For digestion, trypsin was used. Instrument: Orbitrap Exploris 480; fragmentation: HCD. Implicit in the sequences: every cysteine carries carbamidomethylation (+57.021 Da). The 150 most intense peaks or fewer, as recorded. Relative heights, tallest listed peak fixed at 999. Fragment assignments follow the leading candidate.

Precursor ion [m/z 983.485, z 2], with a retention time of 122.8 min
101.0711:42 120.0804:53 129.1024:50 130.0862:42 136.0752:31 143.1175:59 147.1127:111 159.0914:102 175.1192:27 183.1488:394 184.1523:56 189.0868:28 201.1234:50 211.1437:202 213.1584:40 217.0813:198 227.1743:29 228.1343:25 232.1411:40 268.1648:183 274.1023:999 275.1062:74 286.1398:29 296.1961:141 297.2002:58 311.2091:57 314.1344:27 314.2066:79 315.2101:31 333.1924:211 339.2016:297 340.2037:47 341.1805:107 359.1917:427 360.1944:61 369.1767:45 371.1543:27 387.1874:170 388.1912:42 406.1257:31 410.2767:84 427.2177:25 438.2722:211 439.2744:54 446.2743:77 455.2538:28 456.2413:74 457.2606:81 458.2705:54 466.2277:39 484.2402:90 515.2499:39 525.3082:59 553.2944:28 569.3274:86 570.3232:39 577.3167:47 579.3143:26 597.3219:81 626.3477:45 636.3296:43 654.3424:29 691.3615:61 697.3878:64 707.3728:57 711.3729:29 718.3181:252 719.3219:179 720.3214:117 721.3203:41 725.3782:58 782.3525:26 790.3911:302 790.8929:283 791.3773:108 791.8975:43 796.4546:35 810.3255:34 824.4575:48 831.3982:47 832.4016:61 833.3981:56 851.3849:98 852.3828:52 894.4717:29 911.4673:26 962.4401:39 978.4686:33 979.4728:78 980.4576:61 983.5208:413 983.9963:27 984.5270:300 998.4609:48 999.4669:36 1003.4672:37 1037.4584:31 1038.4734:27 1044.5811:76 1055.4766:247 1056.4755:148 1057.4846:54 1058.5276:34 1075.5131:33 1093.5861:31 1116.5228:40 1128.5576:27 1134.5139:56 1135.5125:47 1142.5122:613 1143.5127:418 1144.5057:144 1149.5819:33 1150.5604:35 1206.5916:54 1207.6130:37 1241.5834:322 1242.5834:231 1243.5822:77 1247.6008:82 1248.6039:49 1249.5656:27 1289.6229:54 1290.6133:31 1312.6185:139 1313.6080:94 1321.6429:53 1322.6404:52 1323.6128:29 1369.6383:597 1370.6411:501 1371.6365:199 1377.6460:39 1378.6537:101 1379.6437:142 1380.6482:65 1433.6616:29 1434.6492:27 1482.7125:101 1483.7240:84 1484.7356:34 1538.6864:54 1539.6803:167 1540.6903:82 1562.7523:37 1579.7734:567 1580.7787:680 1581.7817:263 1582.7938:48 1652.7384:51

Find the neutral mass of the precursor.
1964.955 Da = 2 × (m/z − 1.00728).

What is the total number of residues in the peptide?
Residues: 18.

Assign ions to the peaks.
147.1127 → y1
333.1924 → y2
446.2743 → y3
577.3167 → y4
691.3615 → y5
851.3849 → y6
998.4609 → y7
1055.4766 → y8
1142.5122 → y9
1241.5834 → y10
1312.6185 → y11
1369.6383 → y12
1482.7125 → y13
1579.7734 → y14
790.3911 → y14++
217.0813 → b2
274.1023 → b3
387.1874 → b4
484.2402 → b5
597.3219 → b6
654.3424 → b7
725.3782 → b8
824.4575 → b9
911.4673 → b10
129.1024 → y1-H2O
130.0862 → y1-NH3
1562.7523 → y14-NH3
369.1767 → b4-H2O
466.2277 → b5-H2O
579.3143 → b6-H2O
636.3296 → b7-H2O
707.3728 → b8-H2O
189.0868 → a2
359.1917 → a4
456.2413 → a5
569.3274 → a6
626.3477 → a7
697.3878 → a8
796.4546 → a9
183.1488 → internal LP-CO
211.1437 → internal LP
228.1343 → internal GAV
268.1648 → internal GLP
286.1398 → internal DGL
339.2016 → internal PIGA
438.2722 → internal PIGAV
120.0804 → imm. F
159.0914 → imm. W
184.1523 → internal LP-CO M+1
275.1062 → b3 M+1
340.2037 → internal PIGA M+1
360.1944 → a4 M+1
388.1912 → b4 M+1
439.2744 → internal PIGAV M+1
790.8929 → y14++ M+1
852.3828 → y6 M+1
999.4669 → y7 M+1
1056.4755 → y8 M+1
1057.4846 → y8 M+2
1143.5127 → y9 M+1
1242.5834 → y10 M+1
1243.5822 → y10 M+2
1370.6411 → y12 M+1
1371.6365 → y12 M+2
1483.7240 → y13 M+1
1484.7356 → y13 M+2
1580.7787 → y14 M+1
1581.7817 → y14 M+2
1582.7938 → y14 M+3

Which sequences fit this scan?
TDGLPIGAVSGFCNMLWK
Match confidence: 0.99

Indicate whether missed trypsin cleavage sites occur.
No missed sites.

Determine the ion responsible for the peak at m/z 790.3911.
The ion observed at m/z 790.3911 is y14++. It represents the last 14 residues (PIGAVSGFCNMLWK), charge 2+.